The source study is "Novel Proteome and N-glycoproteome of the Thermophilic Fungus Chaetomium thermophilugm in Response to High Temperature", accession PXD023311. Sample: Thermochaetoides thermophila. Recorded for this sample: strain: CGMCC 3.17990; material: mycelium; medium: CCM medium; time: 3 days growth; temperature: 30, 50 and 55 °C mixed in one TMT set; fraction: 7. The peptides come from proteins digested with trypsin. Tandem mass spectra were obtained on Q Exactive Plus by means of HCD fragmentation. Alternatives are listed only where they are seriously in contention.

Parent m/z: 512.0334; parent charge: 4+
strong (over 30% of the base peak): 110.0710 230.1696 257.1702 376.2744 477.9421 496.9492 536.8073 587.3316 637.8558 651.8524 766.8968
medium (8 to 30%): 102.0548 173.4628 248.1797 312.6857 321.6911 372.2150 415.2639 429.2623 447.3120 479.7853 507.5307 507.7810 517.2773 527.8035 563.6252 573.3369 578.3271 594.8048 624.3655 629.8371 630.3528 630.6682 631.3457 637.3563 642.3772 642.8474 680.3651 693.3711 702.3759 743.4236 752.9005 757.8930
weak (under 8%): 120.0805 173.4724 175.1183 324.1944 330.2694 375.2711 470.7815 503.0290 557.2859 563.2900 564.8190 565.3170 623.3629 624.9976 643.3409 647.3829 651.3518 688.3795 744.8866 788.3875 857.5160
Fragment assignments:
mz,ion
376.2744,y1
257.1702,y2²⁺
642.3772,y3
321.6911,y3²⁺
743.4236,y4
372.2150,y4²⁺
594.8048,y8²⁺
651.3518,y9²⁺
647.3829,b3
324.1944,b3²⁺
857.5160,b5
429.2623,b5²⁺
479.7853,b6²⁺
536.8073,b7²⁺
587.3316,b8²⁺
651.8524,b9²⁺
702.3759,b10²⁺
766.8968,b11²⁺
557.2859,b12³⁺
624.3655,y3-H2O
312.6857,y3-H2O²⁺
630.3528,b3-NH3
470.7815,b6-H2O²⁺
527.8035,b7-H2O²⁺
578.3271,b8-H2O²⁺
642.8474,b9-H2O²⁺
643.3409,b9-NH3²⁺
693.3711,b10-H2O²⁺
757.8930,b11-H2O²⁺
507.5307,p-H2O⁴⁺
507.7810,p-NH3⁴⁺
102.0548,imm. E
110.0710,imm. H
120.0805,imm. F
230.1696,intact tag
ID: [+229.1629]-RFNPITNTETEHK[+229.1629] 99%
Formula: C84[13C]8H147N23[15N]2O27; Theoretical neutral mass: 2044.1107 Da; Precursor error: -3.0 ppm; Explained intensity: 70%; From protein: Bud site selection protein (CTHT_0035890, G0S724); Precursor neutral mass: 2044.104 Da; Order taken from the database: R1-N3